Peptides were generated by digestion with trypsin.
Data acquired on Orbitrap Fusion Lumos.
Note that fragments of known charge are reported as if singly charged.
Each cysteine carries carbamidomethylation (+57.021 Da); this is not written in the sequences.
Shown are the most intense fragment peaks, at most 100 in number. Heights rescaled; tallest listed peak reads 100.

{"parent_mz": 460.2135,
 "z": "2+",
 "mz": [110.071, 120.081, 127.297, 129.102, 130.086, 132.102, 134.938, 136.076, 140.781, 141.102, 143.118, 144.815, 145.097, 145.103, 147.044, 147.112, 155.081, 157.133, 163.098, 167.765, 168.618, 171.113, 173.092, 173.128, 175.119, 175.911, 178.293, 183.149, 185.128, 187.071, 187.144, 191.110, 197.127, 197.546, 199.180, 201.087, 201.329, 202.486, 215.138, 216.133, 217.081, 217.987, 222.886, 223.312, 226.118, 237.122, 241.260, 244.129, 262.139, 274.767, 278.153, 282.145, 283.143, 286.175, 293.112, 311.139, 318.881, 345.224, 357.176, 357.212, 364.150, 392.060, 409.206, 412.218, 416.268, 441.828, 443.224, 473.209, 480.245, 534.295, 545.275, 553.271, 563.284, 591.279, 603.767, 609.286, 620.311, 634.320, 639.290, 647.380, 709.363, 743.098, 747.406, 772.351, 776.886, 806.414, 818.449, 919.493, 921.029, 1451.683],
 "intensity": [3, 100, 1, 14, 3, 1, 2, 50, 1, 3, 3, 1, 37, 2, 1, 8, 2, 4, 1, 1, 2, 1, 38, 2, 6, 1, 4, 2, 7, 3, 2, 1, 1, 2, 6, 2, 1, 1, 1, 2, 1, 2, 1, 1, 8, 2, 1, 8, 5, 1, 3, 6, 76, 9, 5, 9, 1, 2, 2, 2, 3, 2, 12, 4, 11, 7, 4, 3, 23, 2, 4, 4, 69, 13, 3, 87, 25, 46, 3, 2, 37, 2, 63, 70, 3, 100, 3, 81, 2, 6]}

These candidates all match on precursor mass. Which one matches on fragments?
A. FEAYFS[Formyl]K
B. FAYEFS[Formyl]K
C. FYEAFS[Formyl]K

Which one? C, FYEAFS[Formyl]K. The number of matched b and y ions is 4 for A, 4 for B and 7 for C.

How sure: probable
Labelled peaks: 120.081: imm(F) | 609.286: y5 | 283.143: a2 | 772.351: y6 | 136.076: imm(Y) | 480.245: y4 | 129.102: y1-18 | 591.279: y5-18 | 409.206: y3 | 311.139: b2 | 147.112: y1 | 244.129: y2-18 | 262.139: y2 | 130.086: y1-17 | 364.150: int YEA